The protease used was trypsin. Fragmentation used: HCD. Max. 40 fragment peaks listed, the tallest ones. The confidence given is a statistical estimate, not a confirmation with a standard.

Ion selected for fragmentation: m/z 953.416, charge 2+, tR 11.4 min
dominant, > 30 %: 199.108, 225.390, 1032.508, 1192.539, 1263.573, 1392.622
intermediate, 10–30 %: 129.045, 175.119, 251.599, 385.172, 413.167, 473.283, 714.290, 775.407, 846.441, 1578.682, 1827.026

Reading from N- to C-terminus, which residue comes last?
R (arginine).

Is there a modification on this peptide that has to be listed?
Yes. Modification list: carbamidomethylation on C8.

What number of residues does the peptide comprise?
18 residues in total.

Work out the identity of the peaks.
{"175.119": "y1", "473.283": "y4", "775.407": "y7", "846.441": "y8", "1032.508": "y10", "1192.539": "y11", "1263.573": "y12", "1392.622": "y13", "1578.682": "y15", "199.108": "b2", "385.172": "b4", "714.290": "b7", "413.167": "int PEGE"}

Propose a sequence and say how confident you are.
TPEGEEAC[Carbamidomethyl]GEANTSQAVR, 99%